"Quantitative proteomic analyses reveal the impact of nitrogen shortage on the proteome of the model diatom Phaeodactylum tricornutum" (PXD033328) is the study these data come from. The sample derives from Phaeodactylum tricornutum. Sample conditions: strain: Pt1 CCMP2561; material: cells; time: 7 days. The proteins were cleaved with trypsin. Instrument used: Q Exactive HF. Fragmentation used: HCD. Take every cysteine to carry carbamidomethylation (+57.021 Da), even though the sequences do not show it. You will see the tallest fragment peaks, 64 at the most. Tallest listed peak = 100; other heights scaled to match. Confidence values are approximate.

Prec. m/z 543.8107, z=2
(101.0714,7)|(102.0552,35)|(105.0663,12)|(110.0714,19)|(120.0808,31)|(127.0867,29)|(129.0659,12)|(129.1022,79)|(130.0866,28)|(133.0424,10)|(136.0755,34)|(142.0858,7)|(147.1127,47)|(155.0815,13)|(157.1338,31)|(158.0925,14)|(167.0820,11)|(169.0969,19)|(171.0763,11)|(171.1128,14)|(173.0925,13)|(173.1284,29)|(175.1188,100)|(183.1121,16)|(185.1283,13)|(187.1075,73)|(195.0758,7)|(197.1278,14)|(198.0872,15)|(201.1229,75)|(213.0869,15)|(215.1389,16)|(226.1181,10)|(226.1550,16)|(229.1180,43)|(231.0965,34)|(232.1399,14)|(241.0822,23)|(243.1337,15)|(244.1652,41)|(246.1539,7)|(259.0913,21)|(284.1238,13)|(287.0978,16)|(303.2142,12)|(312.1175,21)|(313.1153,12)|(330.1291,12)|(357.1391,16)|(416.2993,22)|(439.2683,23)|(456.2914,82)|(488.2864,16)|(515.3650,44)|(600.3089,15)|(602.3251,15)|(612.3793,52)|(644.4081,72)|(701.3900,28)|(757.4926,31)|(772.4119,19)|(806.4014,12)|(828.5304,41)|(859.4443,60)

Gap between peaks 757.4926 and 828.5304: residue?
The interval measures 71.0378 and matches alanine (A), residue mass 71.0371.

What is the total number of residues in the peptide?
The peptide is 9 residues long.

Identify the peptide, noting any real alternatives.
EEALEVIKR [very strong]

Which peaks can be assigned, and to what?
- 102.0552: a1
- 158.0925: y1-NH3
- 175.1188: y1
- 231.0965: a2
- 241.0822: b2-H2O
- 259.0913: b2
- 303.2142: y2
- 312.1175: b3-H2O
- 330.1291: b3
- 416.2993: y3
- 515.3650: y4
- 644.4081: y5
- 757.4926: y6
- 828.5304: y7

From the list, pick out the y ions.
y1, y2, y3, y4, y5, y6 and y7.

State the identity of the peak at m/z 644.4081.
That peak, m/z 644.4081, is y5: the last 5 residues (EVIKR), charge 1+.

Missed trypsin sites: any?
Yes; the enzyme missed 1, after K8.